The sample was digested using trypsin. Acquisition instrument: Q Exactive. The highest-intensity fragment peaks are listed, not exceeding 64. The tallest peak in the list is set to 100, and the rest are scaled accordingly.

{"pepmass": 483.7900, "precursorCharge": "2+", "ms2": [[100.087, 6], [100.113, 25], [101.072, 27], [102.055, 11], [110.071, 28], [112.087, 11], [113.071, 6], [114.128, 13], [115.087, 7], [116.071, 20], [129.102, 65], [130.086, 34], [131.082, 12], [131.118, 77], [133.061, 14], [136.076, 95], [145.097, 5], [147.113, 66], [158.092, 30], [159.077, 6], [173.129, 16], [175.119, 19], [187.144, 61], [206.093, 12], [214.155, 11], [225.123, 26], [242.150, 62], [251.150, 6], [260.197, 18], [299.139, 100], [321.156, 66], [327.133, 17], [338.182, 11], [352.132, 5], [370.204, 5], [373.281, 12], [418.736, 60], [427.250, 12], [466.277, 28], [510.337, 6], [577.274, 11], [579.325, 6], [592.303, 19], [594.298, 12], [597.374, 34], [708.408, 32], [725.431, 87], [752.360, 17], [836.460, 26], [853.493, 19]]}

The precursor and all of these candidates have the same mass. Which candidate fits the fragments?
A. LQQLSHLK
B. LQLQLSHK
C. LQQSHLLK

Which one? C, LQQSHLLK. Match counts for b and y ions: 8 for A, 5 for B and 11 for C.

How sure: firm
Ion assignments: 147.113 is y(1), 260.197 is y(2), 373.281 is y(3), 510.337 is y(4), 597.374 is y(5), 725.431 is y(6), 853.493 is y(7), 427.250 is y(7)++, 242.150 is b(2), 370.204 is b(3), 594.298 is b(5), 129.102 is y(1)-H2O, 130.086 is y(1)-NH3, 708.408 is y(6)-NH3, 836.460 is y(7)-NH3, 418.736 is y(7)-NH3++, 225.123 is b(2)-NH3, 577.274 is b(5)-NH3, 214.155 is a(2), 251.150 is internal HL, 338.182 is internal SHL, 101.072 is imm(Q), 110.071 is imm(H)